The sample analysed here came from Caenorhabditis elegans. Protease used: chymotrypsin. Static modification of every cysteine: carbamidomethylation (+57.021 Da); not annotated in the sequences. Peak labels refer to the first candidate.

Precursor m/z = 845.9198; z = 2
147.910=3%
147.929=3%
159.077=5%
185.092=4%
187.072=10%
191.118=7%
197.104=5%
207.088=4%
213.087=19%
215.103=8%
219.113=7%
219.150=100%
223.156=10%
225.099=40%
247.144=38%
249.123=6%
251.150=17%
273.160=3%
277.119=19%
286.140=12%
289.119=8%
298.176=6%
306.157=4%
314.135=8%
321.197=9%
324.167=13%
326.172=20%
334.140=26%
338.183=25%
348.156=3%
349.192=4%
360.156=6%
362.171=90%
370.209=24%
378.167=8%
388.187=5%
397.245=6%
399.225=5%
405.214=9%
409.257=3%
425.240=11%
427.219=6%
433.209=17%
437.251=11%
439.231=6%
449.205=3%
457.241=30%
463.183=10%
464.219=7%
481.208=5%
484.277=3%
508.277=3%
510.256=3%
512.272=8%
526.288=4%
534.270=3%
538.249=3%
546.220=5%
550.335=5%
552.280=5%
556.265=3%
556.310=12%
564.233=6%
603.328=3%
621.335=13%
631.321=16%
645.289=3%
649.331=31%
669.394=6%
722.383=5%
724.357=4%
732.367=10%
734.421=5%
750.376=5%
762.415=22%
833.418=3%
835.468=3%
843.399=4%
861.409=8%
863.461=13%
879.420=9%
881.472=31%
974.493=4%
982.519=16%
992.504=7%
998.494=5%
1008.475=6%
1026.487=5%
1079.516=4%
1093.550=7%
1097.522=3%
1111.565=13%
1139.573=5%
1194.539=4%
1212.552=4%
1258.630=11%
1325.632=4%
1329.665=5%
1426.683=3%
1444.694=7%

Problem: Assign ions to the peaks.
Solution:
ion	m/z
y3 +HIT	370.209
y4 +S	457.241
y5 +V	556.310
y6 +I	669.394
y8 +PD	881.472
y9 +T	982.519
y10 +E	1111.565
y11 +F	1258.630
y12 +A	1329.665
y13 +D	1444.694
b2 +FV	247.144
b3 +D	362.171
b4 +A	433.209
y4-H2O	439.231
y8-H2O	863.461
y10-H2O	1093.550
y13-H2O	1426.683
a2	219.150
a4	405.214
int. VDA	286.140
int. VSH-H2O	306.157
int. TPD	314.135
int. VSH	324.167
int. PDI	326.172
int. DAF	334.140
int. SHI	338.183
int. AFE	348.156
int. FET-H2O	360.156
int. FET	378.167
int. PDIV	425.240
int. TPDI	427.219
int. IVSH	437.251
int. AFET	449.205
int. DAFE	463.183
int. PDIVS	512.272
int. PDIVSH	649.331

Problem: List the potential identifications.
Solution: FVDAFETPDIVSHIT (99%)

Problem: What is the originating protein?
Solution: Alcohol dehydrogenase 1 (adh-1, Q17334), residues 220 to 234.

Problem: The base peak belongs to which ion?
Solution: The peak at m/z 219.150 belongs to a2, i.e. the first 2 residues (FV), charge 1+, minus CO.